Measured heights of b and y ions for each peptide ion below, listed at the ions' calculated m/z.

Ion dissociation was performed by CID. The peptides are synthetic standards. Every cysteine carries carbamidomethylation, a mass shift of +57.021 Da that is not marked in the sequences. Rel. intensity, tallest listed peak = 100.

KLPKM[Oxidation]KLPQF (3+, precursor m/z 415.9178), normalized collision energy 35
• 166.086 , 54 = y1
• 242.186 , 8 = b2
• 294.145 , 2 = y2
• 307.688 , 3 = b5^2
• 339.239 , 3 = b3
• 371.736 , 5 = b6^2
• 390.210 , 8 = y6^2
• 391.198 , 15 = y3
• 428.278 , 8 = b7^2
• 454.257 , 3 = y7^2
• 467.334 , 8 = b4
• 476.804 , 10 = b8^2
• 502.784 , 72 = y8^2
• 504.282 , 3 = y4
• 540.834 , 100 = b9^2
• 559.326 , 33 = y9^2
• 614.369 , 7 = b5
• 632.377 , 3 = y5
• 779.412 , 2 = y6

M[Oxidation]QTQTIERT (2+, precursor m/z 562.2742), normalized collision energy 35
• 259.650 , 2 = y4^2
• 276.101 , 37 = b2
• 377.149 , 10 = b3
• 405.209 , 34 = y3
• 488.757 , 6 = y8^2
• 502.745 , 100 = b8^2
• 505.208 , 9 = b4
• 518.293 , 22 = y4
• 606.255 , 6 = b5
• 619.341 , 28 = y5
• 719.339 , 7 = b6
• 747.400 , 27 = y6
• 848.382 , 54 = b7
• 976.506 , 2 = y8

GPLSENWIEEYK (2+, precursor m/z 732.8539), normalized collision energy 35
• 268.166 , 8 = b3
• 310.176 , 25 = y2
• 355.198 , 9 = b4
• 434.216 , 2 = y6^2
• 439.219 , 18 = y3
• 484.240 , 10 = b5
• 491.237 , 3 = y7^2
• 568.261 , 53 = y4
• 598.283 , 5 = b6
• 599.275 , 11 = y9^2
• 655.817 , 8 = y10^2
• 681.345 , 39 = y5
• 704.343 , 77 = y11^2
• 784.362 , 7 = b7
• 867.425 , 38 = y6
• 897.446 , 12 = b8
• 981.468 , 57 = y7
• 1026.489 , 16 = b9
• 1110.510 , 43 = y8
• 1155.532 , 23 = b10
• 1197.542 , 100 = y9
• 1310.626 , 19 = y10
• 1318.595 , 21 = b11